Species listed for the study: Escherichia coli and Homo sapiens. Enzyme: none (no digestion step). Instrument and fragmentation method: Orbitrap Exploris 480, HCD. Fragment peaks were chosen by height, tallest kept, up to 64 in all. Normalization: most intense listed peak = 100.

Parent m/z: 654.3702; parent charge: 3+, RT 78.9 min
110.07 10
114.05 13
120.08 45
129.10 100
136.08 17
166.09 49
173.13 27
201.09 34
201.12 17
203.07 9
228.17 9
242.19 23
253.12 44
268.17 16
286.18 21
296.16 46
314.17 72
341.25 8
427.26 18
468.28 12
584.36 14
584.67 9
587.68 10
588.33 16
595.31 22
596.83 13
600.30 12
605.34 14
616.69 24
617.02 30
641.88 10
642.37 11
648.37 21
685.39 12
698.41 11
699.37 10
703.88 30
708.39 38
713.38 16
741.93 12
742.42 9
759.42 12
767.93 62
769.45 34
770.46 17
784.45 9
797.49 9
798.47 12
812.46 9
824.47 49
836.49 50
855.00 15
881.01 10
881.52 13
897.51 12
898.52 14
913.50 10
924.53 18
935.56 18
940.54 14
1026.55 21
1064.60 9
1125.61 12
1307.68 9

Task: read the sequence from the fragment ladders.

Precursor m/z 654.3702 at 3+ works out to 1960.089 Da neutral mass.

y ladder as read from the C-terminus, with water plus a proton (19.018) as the base:
y1 166.09: +147.07 = F
y2 253.12: +87.03 = S
y? 595.31: +342.19 = a gap (could be R + W, in either order)
y? 708.39: +113.08 = L/I
y? 836.49: +128.10 = K
y? 935.56: +99.07 = V
y? 1064.60: +129.04 = E
y? 1307.68: +243.08 = a gap (could be D + Q, or E + N, in either order)
From the last y ion to the whole peptide (MH+): 653.42 = residues not identified by this step

For the b series, read from the N-terminus and start from a proton (1.007):
b1 114.05: +113.04 = A with the terminal +42.01
b2 201.09: +87.04 = S
b3 314.17: +113.08 = L/I
b4 427.26: +113.09 = L/I
b? 769.45: +342.19 = a gap (could be R + W, in either order)
b? 897.51: +128.06 = Q
b? 1026.55: +129.04 = E
b? 1125.61: +99.06 = V

Joining the ladders at b 427.26 and y 1307.68: 227.16 = a gap (could be K + V, in either order)
Joining the ladders at b 769.45 and y 1307.68: 115.03 = D

These singly charged ions give only part of the sequence: (+42.01)-ASLL<gap 227.16>DQEVKL<gap 342.19>SF. L stands for leucine or isoleucine, which have the same mass.

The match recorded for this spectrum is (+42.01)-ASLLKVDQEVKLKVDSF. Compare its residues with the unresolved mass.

227.16: KV, 227.163 by calculation
342.19: KVD, 342.190 by calculation
The whole peptide comes to 1960.088 Da, against 1960.089 measured.

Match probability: 0.99
Marked peaks: {"b3": 314.17, "y13^2": 767.93, "y7": 836.49, "y1": 166.09, "y14^2": 824.47, "b3-H2O": 296.16, "F immonium": 120.08, "y2": 253.12, "y6": 708.39, "b2": 201.09, "b7": 769.45, "y12^2": 703.88, "y16^3 M+1": 617.02, "int(SL-CO)": 173.13, "y16^3": 616.69, "int(LK)": 242.19, "y5": 595.31, "precursor-H2O^3": 648.37, "a3": 286.18, "b9": 1026.55, "b4": 427.26, "y16^2": 924.53, "y8": 935.56, "int(SL)": 201.12, "b15^2": 855.00, "b16^2": 898.52, "b1": 114.05, "y10^2": 596.83, "y15^2 M+1": 881.52, "b8": 897.51, "y8^2": 468.28, "b10": 1125.61, "y13-NH3^2": 759.42, "y15^2": 881.01, "b14^2": 797.49, "int(DS)": 203.07, "int(KV)": 228.17, "y11": 1307.68, "y9": 1064.60, "int(LKV)": 341.25}